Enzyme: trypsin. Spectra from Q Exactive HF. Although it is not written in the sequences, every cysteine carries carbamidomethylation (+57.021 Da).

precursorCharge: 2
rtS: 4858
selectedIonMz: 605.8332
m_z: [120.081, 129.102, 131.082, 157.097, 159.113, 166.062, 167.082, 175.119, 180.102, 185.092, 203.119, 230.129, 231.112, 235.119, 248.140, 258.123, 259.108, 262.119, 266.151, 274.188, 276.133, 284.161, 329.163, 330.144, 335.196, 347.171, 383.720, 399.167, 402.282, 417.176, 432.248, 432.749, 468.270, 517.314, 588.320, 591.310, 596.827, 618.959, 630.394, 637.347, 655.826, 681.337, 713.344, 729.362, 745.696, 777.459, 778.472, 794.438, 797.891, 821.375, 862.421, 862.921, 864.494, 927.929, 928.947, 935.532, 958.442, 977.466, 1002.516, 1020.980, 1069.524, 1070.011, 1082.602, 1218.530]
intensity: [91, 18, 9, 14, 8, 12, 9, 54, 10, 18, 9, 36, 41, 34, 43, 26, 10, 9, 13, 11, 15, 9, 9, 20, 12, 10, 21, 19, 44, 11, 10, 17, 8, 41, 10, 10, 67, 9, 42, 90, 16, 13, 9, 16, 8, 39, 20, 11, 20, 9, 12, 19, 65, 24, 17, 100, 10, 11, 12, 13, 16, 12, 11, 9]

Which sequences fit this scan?
QFASFIDKVR
Confidence: confident, 99%

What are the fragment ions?
175.119 y1+; 274.188 y2+; 402.282 y3+; 517.314 y4+; 630.394 y5+; 777.459 y6+; 864.494 y7+; 432.749 y7++; 935.532 y8+; 468.270 y8++; 1082.602 y9+; 276.133 b2+; 347.171 b3+; 258.123 b2-H2O+; 259.108 b2-NH3+; 329.163 b3-H2O+; 330.144 b3-NH3+; 417.176 b4-NH3+; 248.140 a2+; 596.827 precursor-H2O++; 120.081 Imm-F

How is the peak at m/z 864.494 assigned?
m/z 864.494 corresponds to y7+, i.e. the last 7 residues (SFIDKVR), charge 1+.

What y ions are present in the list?
y1, y2, y3, y4, y5, y6, y7, y8 and y9.

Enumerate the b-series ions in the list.
b2 and b3.